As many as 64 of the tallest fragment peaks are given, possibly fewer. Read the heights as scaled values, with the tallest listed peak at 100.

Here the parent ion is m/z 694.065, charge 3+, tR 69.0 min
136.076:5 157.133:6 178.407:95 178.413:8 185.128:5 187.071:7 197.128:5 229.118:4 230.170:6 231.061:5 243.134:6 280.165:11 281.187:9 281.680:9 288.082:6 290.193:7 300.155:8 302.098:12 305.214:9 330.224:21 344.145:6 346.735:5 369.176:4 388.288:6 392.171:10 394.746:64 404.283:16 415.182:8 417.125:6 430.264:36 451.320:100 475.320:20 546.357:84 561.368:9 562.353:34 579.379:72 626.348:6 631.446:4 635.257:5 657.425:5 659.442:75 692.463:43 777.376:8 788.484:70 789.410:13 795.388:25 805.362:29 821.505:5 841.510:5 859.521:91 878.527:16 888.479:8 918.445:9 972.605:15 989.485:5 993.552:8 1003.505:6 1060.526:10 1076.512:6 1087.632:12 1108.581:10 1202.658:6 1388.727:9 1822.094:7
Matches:
* (+304.21)-VAAIEALN(+0.98)DGELQK(+304.21) - 99%
Mods: a TMTpro tag on the N-terminus, deamidation on N8 and a TMTpro tag on K14 | Calculated mass: 2079.1709 Da | Explained intensity: 66% | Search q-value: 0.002 | Order not shown by the fragments: none
Fragment ions:
136.076 5 ?
157.133 6 AI-28 internal
178.407 95 ?
178.413 8 ?
185.128 5 AI internal
187.071 7 GE internal
197.128 5 ?
229.118 4 LN(+0.98) internal
230.170 6 ?
231.061 5 N(+0.98)D internal
243.134 6 IE internal
280.165 11 ?
281.187 9 ?
281.680 9 y2-17^2
288.082 6 N(+0.98)DG internal
290.193 7 y2^2
300.155 8 ALN(+0.98) internal
302.098 12 DGE internal
305.214 9 whole tag
330.224 21 ?
344.145 6 LN(+0.98)D internal
346.735 5 y3^2
369.176 4 ?
388.288 6 ?
392.171 10 ?
394.746 64 ?
404.283 16 b1
415.182 8 ALN(+0.98)D internal
417.125 6 N(+0.98)DGE internal
430.264 36 ?
451.320 100 y1
475.320 20 b2
546.357 84 b3
561.368 9 y2-18
562.353 34 y2-17
579.379 72 y2
626.348 6 ?
631.446 4 a4
635.257 5 ?
657.425 5 ?
659.442 75 b4
692.463 43 y3
777.376 8 ?
788.484 70 b5
789.410 13 ?
795.388 25 ?
805.362 29 ?
821.505 5 y4
841.510 5 b6-18
859.521 91 b6
878.527 16 y5
888.479 8 ?
918.445 9 ?
972.605 15 b7
989.485 5 ?
993.552 8 y6
1003.505 6 ?
1060.526 10 ?
1076.512 6 ?
1087.632 12 b8
1108.581 10 y7
1202.658 6 b9
1388.727 9 b11
1822.094 7 ?

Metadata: Origin (species): Homo sapiens. Conditions of this sample: strain: HCT116; material: cell lysate; extract: soluble fraction after 48-58 °C heat gradient; multiplexed treatments: water control, O-acetyl-ADP-ribose, ADP-ribose, nicotinamide, NAD, AMP (1 mM each). Protease used: trypsin. Instrument used: Orbitrap Fusion Lumos. Fragmentation used: HCD.